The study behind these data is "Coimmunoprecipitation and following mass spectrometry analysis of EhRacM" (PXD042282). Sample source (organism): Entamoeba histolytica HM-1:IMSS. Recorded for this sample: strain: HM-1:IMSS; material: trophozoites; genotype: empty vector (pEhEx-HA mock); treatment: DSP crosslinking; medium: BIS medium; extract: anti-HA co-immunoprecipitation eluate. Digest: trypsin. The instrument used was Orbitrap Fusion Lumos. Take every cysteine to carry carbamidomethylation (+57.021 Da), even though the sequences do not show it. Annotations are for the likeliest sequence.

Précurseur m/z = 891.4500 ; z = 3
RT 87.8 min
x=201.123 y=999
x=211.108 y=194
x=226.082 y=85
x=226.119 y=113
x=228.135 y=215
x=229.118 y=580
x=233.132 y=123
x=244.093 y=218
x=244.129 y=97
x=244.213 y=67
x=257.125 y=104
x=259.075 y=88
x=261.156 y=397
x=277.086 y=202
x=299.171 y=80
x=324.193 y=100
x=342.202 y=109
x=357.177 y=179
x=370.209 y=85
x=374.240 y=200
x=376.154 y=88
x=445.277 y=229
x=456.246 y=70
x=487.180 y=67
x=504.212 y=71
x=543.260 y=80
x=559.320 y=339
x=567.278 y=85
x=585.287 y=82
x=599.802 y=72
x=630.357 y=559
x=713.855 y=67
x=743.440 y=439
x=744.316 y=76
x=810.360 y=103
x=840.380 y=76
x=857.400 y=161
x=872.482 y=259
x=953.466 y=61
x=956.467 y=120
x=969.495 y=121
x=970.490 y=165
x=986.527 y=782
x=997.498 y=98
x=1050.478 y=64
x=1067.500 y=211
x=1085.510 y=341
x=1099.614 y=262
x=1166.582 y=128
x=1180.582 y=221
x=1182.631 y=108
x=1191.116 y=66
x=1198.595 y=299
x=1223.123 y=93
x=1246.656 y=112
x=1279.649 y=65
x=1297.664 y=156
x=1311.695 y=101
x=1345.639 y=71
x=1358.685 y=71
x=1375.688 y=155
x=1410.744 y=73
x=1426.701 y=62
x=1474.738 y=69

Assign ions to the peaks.
261.156  y2 +NK
374.240  y3 +L
445.277  y4 +A
559.320  y5 +N
630.357  y6 +A
743.440  y7 +L
872.482  y8 +E
986.527  y9 +N
1099.614  y10 +I
1246.656  y11 +M[Oxidation]
1375.688  y12 +E
229.118  b2 +EV
342.202  b3 +L
456.246  b4 +N
585.287  b5 +E
956.467  b8 +NEK
1085.510  b9 +E
543.260  b9(2+)
1198.595  b10 +I
599.802  b10(2+)
1297.664  b11 +V
1426.701  b12 +E
713.855  b12(2+)
244.129  y2-17
969.495  y9-17
1311.695  y12-64
211.108  b2-18
324.193  b3-18
567.278  b5-18
810.360  b7-18
1067.500  b9-18
1180.582  b10-18
1279.649  b11-18
201.123  a2
226.082  NE-18 internal
228.135  LN internal
244.093  NE internal
257.125  ANA internal
259.075  EM[Oxidation]-18 internal
277.086  EM[Oxidation] internal
299.171  LAN internal
357.177  LNE internal
370.209  LANA internal
376.154  VEM[Oxidation] internal
487.180  NENE internal
504.212  EM[Oxidation]IN internal

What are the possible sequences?
EVLNENEKEIVEM[Oxidation]INELANALNK - 0.99

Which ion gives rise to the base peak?
The ion a2 gives the peak at m/z 201.123; it corresponds to the first 2 residues (EV), charge 1+, minus CO.

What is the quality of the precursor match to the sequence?
Error in ppm: -3.5 (calculated m/z 891.4531).

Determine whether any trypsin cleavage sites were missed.
1, namely after K8.